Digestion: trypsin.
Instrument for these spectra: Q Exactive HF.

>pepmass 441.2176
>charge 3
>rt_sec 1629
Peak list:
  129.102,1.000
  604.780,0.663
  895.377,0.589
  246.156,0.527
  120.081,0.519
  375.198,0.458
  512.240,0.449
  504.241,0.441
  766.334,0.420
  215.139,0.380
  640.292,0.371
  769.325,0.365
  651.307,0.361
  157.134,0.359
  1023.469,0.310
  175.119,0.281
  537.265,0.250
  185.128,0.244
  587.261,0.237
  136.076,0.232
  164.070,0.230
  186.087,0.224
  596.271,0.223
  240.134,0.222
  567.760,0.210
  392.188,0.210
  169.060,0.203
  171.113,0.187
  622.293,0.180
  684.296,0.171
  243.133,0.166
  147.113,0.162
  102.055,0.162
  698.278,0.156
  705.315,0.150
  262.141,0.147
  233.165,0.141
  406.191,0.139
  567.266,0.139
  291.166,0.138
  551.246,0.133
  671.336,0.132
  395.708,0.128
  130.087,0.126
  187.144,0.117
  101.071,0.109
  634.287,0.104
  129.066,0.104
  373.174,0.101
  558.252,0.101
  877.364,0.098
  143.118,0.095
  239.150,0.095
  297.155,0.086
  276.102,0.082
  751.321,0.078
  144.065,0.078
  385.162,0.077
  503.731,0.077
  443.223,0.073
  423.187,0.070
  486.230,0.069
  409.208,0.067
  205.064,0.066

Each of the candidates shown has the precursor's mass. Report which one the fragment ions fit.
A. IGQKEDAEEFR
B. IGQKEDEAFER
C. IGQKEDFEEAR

Option C, IGQKEDFEEAR. Matched b and y ions: 9 for A, 9 for B and 12 for C.

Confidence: 0.99
Peak labels:
101.071	imm Q
102.055	imm E
120.081	imm F
143.118	a2
171.113	b2
175.119	y1
186.087	int(GQ)
246.156	y2
373.174	int(KED)
375.198	y3
443.223	int(GQKE)
486.230	y4-H2O
503.731	y8-NH3 2+
504.241	y4
512.240	y8 2+
567.266	y9-H2O 2+
567.760	y9-NH3 2+
596.271	y10-NH3 2+
604.780	y10 2+
634.287	y5-NH3
651.307	y5
671.336	b6
766.334	y6
877.364	y7-H2O
895.377	y7
1023.469	y8